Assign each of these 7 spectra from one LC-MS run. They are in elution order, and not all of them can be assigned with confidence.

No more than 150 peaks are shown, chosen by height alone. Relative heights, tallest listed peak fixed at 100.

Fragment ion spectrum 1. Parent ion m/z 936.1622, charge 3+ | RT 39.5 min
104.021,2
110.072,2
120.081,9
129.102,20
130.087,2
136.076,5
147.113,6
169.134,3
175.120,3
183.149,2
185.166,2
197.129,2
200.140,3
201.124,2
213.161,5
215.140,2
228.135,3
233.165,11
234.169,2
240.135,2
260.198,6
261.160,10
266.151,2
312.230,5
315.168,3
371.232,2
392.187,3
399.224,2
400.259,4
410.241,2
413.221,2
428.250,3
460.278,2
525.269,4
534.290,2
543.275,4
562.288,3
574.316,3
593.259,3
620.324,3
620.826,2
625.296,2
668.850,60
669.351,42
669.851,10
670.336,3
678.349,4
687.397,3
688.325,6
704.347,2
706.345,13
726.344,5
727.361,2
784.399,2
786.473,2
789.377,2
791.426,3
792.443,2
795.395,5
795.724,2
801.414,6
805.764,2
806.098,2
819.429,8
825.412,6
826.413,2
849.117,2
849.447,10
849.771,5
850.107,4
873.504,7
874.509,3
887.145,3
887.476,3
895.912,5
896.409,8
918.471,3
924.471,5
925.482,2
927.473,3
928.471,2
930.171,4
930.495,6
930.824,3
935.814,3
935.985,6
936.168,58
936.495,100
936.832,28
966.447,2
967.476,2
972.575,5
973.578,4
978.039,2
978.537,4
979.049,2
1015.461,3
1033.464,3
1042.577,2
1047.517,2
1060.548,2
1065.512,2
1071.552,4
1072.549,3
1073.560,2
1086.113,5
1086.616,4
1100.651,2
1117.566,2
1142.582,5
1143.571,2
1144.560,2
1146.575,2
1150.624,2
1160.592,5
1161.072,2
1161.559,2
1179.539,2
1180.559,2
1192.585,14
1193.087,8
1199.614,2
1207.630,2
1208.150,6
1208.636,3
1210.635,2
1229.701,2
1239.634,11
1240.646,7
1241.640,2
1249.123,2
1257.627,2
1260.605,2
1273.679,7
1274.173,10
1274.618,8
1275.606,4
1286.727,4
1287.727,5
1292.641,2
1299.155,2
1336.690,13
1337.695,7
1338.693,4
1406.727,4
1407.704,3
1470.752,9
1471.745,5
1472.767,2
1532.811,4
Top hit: FLMDESKDVNIN[Deamidated]IGEKVSVLNAEIK, 0.90
Formula: C123H204N30O42S; Organism: Methanococcus maripaludis
Annotation: 120.08 imm(F), 129.10 y1-18, 130.09 y1-17, 147.11 y1, 233.17 a2, 234.17 a2 isotope, 260.20 y2, 261.16 b2, 315.17 int GEK, 371.23 y3-18, 399.22 int IN[Deamidated]IG, 428.25 y8-18(2+), 460.28 y4, 574.32 y5, 687.40 y6, 786.47 y7, 789.38 b14(2+), 805.76 y22(3+), 806.10 y22(3+) isotope, 873.50 y8, 874.51 y8 isotope, 930.17 p-18(3+), 967.48 b17(2+), 972.58 y9, 973.58 y9 isotope, 978.54 y18(2+), 1042.58 y19(2+), 1060.55 b19(2+), 1065.51 b9, 1086.11 y20(2+), 1086.62 y20(2+) isotope, 1100.65 y10, 1150.62 y21(2+), 1179.54 b10, 1199.61 y22-17(2+), 1208.15 y22(2+), 1229.70 y11, 1273.68 y23(2+), 1274.17 y23(2+) isotope, 1274.62 b11-18, 1286.73 y12, 1287.73 y12 isotope, 1292.64 b11

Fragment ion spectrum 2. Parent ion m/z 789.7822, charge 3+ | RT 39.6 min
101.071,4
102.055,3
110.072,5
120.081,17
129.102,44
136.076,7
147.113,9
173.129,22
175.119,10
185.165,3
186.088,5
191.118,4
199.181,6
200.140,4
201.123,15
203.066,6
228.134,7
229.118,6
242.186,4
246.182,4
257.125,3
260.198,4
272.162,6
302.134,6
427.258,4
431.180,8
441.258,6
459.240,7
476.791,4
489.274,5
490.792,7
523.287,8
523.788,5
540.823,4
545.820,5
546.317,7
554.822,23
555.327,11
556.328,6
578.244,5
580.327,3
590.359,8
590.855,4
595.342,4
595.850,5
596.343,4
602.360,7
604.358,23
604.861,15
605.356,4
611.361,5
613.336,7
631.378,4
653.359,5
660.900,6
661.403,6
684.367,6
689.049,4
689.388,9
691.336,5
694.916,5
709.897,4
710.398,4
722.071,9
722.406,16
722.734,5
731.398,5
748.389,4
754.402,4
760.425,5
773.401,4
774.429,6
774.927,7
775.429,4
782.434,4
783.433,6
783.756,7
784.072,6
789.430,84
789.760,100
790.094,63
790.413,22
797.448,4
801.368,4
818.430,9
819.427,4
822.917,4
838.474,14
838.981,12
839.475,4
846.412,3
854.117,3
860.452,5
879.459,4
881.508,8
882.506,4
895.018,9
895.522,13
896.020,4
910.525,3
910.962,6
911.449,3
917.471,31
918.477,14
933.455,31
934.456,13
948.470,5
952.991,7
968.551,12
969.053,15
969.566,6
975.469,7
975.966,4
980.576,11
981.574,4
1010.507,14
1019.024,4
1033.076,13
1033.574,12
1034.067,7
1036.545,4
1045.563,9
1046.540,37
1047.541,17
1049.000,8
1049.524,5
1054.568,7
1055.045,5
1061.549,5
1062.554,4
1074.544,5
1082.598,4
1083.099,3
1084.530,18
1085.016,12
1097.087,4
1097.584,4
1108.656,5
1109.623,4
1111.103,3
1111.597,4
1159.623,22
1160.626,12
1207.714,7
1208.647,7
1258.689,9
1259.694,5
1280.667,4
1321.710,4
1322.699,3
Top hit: KLGKEPEVVQVILDESNEIVK as its M+1 isotope, 0.99
Formula: C105H180N26O35; Organism: Methanococcus maripaludis
Annotation: 101.07 imm(Q), 102.06 imm(E), 129.10 y1-18, 147.11 y1, 242.19 b2, 246.18 y2, 441.26 b8(2+), 490.79 b9(2+), 545.82 b10-18(2+), 546.32 b10-17(2+), 554.82 b10(2+), 555.33 b10(2+) isotope, 595.34 b11-18(2+), 595.85 b11-17(2+), 602.36 y5, 604.36 b11(2+), 604.86 b11(2+) isotope, 660.90 b12(2+), 661.40 b12(2+) isotope, 689.39 y6, 782.43 b7, 783.43 p-18(3+), 818.43 y7, 819.43 y7 isotope, 881.51 b8, 882.51 b8 isotope, 933.46 y8, 934.46 y8 isotope, 980.58 b9, 981.57 b9 isotope, 1046.54 y9, 1047.54 y9 isotope, 1054.57 y19-17(2+), 1108.66 b10, 1111.10 y20-17(2+), 1111.60 y20-17(2+) isotope, 1159.62 y10, 1160.63 y10 isotope, 1207.71 b11, 1258.69 y11, 1259.69 y11 isotope

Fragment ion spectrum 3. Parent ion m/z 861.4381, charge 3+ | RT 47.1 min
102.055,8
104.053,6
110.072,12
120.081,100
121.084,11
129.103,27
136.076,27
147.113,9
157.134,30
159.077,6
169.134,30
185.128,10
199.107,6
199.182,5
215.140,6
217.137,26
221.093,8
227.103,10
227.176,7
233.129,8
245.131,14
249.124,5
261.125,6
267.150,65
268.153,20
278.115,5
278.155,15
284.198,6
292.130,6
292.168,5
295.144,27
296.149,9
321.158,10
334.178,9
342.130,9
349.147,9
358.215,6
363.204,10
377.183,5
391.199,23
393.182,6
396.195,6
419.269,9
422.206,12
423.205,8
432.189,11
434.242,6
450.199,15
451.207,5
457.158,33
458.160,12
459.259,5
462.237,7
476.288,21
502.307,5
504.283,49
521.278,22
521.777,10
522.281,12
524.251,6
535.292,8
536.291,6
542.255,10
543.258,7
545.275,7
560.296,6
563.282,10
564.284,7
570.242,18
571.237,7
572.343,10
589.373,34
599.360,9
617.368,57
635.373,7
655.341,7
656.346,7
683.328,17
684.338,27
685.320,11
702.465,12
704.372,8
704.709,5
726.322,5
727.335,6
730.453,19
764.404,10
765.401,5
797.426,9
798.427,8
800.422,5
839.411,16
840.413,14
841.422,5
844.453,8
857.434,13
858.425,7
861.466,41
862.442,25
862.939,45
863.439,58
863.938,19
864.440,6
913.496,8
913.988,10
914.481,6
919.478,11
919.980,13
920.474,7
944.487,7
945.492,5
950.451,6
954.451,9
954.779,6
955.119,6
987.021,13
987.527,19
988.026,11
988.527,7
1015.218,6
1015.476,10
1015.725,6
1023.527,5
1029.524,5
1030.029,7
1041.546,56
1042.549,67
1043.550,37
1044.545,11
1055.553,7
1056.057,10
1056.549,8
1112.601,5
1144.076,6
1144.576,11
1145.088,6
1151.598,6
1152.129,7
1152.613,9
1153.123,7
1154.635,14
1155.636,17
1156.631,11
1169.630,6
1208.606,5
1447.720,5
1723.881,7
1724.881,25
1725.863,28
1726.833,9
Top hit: FFTGAGYIPEDDILPFIYKDMK as its M+2 isotope, 0.99
Formula: C124H178N24O34S; Organism: Methanococcus maripaludis
Annotation: 102.06 imm(E), 104.05 imm(M), 120.08 imm(F), 121.08 imm(F) isotope, 129.10 y1-18, 136.08 imm(Y), 147.11 y1, 261.13 y2-17, 267.15 a2, 268.15 a2 isotope, 278.16 y2, 292.13 int AGY, 295.14 b2, 296.15 b2 isotope, 334.18 int GYI, 342.13 int PED, 358.22 int LPF, 377.18 int FTGA, 393.18 y3, 396.20 b3, 457.16 int PEDD, 458.16 int PEDD isotope, 521.28 y4, 522.28 y4 isotope, 524.25 b5, 570.24 int PEDDI, 683.33 int PEDDIL, 684.34 y5, 726.32 b7-18, 764.40 int PFIYKD, 765.40 int PFIYKD isotope, 797.43 y6, 798.43 y6 isotope, 839.41 b8-18, 840.41 b8-18 isotope, 841.42 b8-18 2nd isotope, 857.43 b8, 944.49 y7, 945.49 y7 isotope, 1023.53 y8-18, 1041.55 y8, 1042.55 y8 isotope, 1043.55 y8 2nd isotope, 1044.55 y8 3rd isotope, 1055.55 y18-18(2+), 1056.06 y18-18(2+) isotope, 1154.64 y9, 1155.64 y9 isotope, 1156.63 y9 2nd isotope, 1208.61 b21-18(2+), 1723.88 y14, 1724.88 y14 isotope

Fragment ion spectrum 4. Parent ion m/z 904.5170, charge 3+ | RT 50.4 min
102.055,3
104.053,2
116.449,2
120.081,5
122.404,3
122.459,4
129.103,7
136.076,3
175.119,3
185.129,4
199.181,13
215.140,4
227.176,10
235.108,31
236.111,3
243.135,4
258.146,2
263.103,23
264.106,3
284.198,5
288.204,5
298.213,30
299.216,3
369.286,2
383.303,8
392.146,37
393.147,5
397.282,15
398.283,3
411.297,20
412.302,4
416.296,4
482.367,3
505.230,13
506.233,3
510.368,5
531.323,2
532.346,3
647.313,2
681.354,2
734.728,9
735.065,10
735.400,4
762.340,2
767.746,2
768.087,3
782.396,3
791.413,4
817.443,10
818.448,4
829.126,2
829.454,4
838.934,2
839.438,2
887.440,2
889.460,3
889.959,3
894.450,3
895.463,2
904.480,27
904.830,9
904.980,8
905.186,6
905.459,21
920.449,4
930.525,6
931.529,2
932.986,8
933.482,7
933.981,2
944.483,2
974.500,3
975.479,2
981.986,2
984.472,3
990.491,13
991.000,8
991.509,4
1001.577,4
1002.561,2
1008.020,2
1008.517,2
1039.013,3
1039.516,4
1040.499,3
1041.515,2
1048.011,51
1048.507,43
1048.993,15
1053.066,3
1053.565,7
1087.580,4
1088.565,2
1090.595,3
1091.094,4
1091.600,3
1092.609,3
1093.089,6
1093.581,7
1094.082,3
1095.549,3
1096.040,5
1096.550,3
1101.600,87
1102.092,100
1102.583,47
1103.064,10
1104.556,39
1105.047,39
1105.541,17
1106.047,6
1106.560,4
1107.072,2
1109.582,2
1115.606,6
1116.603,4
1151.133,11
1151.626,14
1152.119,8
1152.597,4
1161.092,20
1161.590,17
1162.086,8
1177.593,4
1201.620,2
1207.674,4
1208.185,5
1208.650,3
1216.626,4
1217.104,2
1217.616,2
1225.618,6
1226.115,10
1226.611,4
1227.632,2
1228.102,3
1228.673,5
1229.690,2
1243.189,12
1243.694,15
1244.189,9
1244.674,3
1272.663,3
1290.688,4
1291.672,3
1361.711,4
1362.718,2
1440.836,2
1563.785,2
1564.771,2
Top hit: IIALVPGINKDDIVINAIGETLELR + a sodium ion in place of a proton (+21.982 Da) (site open), 0.90
Organism: Methanococcus maripaludis
Annotation: 102.06 imm(E), 175.12 y1, 199.18 a2, 227.18 b2, 284.20 int ALV, 288.20 y2, 298.21 b3, 299.22 b3 isotope, 383.30 a4, 397.28 int IALV, 398.28 int IALV isotope, 411.30 b4, 412.30 b4 isotope, 482.37 a5, 510.37 b5, 647.31 int PGINKD[Cation:Na], 817.44 y7, 818.45 y7 isotope, 829.13 y23(3+), 829.45 y23(3+) isotope, 930.53 y8, 931.53 y8 isotope, 1001.58 y9, 1053.07 y19(2+), 1053.57 y19(2+) isotope, 1093.09 y20-17(2+), 1101.60 y20(2+), 1115.61 y10, 1116.60 y10 isotope, 1151.13 y21(2+), 1151.63 y21(2+) isotope, 1152.12 y21(2+) 2nd isotope, 1207.67 y22(2+), 1208.19 y22(2+) isotope, 1243.19 y23(2+), 1243.69 y23(2+) isotope, 1244.19 y23(2+) 2nd isotope, 1440.84 y13

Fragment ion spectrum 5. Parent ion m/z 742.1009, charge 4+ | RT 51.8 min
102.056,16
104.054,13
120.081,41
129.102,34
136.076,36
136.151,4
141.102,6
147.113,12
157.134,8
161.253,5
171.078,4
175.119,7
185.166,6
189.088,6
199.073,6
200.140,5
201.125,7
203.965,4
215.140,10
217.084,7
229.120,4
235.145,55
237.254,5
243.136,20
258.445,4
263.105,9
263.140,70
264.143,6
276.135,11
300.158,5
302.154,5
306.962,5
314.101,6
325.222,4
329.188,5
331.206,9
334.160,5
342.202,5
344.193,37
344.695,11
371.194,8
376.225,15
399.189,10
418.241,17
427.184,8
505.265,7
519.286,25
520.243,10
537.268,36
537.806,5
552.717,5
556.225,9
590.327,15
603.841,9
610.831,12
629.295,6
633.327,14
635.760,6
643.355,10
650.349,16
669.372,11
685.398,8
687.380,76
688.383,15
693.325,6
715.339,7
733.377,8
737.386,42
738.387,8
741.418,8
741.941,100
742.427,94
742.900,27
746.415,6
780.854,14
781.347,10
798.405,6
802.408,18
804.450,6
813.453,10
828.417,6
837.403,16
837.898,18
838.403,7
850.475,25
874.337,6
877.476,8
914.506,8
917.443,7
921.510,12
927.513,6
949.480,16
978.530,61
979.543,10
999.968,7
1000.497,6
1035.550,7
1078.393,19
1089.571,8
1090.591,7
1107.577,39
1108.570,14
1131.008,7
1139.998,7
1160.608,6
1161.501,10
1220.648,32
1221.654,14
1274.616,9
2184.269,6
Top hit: ESDLEEFSKNILMDTELFDPATSGVR plus a sodium ion in place of a proton (+21.982 Da), site not determined, 0.20 / ESDLEEFSKNLLMDTELFDPATSGVR with a sodium ion in place of a proton (+21.982 Da) (unlocalised), 0.20
The I/L forms fit the peaks equally well.
Annotation under the best match: 102.06 a1, 104.05 imm(M), 120.08 imm(F), 175.12 y1, 189.09 a2, 199.07 b2-18, 217.08 b2, 314.10 b3-18, 331.21 y3, 344.19 y7(2+), 344.70 y7(2+) isotope, 418.24 y4, 427.18 b4-18, 519.29 y5, 556.23 b5-18, 590.33 y6, 669.37 y7-18, 687.38 y7, 688.38 y7 isotope, 715.34 y13(2+), 780.85 y14(2+), 802.41 y8, 837.40 y15(2+), 837.90 y15(2+) isotope, 838.40 y15(2+) 2nd isotope, 949.48 y9, 999.97 b17-18(2+), 1131.01 b19-18(2+), 1140.00 b19(2+), 1161.50 b10-18, 1274.62 y12-18

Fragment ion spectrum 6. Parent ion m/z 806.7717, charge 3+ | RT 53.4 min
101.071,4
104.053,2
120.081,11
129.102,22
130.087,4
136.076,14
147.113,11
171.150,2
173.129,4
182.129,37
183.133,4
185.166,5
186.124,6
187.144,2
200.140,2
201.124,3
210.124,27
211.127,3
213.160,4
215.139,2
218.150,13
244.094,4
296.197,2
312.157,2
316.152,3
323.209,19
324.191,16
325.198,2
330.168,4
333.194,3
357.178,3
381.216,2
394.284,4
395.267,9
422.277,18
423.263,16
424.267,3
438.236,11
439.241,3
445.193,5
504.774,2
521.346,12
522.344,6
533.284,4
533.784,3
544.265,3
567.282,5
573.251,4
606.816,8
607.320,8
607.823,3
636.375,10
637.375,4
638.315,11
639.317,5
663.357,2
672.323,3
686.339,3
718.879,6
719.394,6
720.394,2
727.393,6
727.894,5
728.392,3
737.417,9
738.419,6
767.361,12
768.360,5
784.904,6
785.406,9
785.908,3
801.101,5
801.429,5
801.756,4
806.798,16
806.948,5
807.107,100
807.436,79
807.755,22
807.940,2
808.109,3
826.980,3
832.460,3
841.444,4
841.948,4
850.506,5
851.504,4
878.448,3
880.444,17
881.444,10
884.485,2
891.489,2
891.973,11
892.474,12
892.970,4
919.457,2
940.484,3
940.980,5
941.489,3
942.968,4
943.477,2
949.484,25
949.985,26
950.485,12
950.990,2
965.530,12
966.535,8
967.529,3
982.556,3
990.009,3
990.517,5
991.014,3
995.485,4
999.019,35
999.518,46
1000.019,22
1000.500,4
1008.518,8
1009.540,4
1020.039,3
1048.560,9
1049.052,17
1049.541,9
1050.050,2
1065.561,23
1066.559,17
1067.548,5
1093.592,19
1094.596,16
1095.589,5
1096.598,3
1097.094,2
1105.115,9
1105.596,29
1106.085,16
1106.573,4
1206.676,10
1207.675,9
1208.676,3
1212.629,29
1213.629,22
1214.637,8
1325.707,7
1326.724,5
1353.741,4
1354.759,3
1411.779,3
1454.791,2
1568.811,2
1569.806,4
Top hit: unknown

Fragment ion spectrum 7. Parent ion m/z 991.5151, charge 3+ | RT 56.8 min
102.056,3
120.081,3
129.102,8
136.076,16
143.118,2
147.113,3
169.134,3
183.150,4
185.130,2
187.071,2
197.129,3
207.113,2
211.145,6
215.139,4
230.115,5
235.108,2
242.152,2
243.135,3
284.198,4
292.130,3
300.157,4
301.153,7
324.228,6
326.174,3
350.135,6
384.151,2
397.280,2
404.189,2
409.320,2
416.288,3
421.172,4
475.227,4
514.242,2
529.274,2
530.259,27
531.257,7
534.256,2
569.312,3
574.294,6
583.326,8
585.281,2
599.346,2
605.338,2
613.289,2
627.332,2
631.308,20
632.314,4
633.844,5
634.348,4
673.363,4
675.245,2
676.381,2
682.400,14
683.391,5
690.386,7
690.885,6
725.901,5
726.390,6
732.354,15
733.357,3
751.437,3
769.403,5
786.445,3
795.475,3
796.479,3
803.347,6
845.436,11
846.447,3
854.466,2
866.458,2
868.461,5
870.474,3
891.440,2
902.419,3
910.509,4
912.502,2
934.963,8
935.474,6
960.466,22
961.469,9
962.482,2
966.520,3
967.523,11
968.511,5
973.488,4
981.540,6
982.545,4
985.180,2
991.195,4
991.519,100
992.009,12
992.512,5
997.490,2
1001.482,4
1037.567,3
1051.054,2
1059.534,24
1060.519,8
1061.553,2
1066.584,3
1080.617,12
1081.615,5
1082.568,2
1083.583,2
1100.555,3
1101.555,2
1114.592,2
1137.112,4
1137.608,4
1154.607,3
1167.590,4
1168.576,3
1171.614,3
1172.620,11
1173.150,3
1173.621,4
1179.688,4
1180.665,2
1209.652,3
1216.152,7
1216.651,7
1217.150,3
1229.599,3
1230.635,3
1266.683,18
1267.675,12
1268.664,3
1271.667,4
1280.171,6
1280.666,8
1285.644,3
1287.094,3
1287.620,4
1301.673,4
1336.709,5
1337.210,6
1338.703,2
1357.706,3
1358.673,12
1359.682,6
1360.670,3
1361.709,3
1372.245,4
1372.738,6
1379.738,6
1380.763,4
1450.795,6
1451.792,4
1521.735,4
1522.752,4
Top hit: IAGPLMVIDGIEGIAYGEIVDITTPNGDK as its M+1 isotope, 0.99
Formula: C132H215N31O44S; Organism: Methanococcus maripaludis
Annotation: 102.06 imm(E), 129.10 y1-18, 136.08 imm(Y), 147.11 y1, 183.15 int PL-28, 185.13 b2, 187.07 int EG, 197.13 int IT-18, 207.11 int AY-28, 211.15 int PL, 215.14 int IT, 235.11 int AY, 242.15 b3, 243.14 int IE, 292.13 int AYG, 300.16 int GIE, 301.15 y3-18, 350.14 int YGE, 384.15 int PNGD, 421.17 int AYGE, 530.26 y5, 583.33 b6, 613.29 y6-18, 631.31 y6, 632.31 y6 isotope, 682.40 b7, 732.35 y7, 733.36 y7 isotope, 795.48 b8, 796.48 b8 isotope, 845.44 y8, 846.45 y8 isotope, 910.51 b9, 960.47 y9, 961.47 y9 isotope, 967.52 b10, 985.18 p-18(3+), 1059.53 y10, 1080.62 b11, 1081.62 b11 isotope, 1154.61 y11-18, 1172.62 y11, 1173.62 y11 isotope, 1209.65 b12, 1266.68 b13, 1301.67 y12, 1358.67 y13, 1359.68 y13 isotope, 1379.74 b14, 1450.80 b15, 1451.79 b15 isotope, 1521.74 y14

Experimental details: Species listed for the study: Nitratidesulfovibrio vulgaris str. Hildenborough and Methanococcus maripaludis S2. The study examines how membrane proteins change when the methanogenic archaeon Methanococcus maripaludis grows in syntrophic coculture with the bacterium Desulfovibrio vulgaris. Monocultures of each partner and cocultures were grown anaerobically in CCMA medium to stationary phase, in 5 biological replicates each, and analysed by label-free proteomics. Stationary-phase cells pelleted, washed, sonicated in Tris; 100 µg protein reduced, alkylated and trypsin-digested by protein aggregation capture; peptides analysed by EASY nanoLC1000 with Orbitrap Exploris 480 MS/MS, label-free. Sample details: treatment: monoculture; material: whole cells; medium: CCMA medium, anaerobic, 37 °C; time: stationary phase. Protease: trypsin. Mass spectrometer: Orbitrap Exploris 480. Fragmentation method: HCD.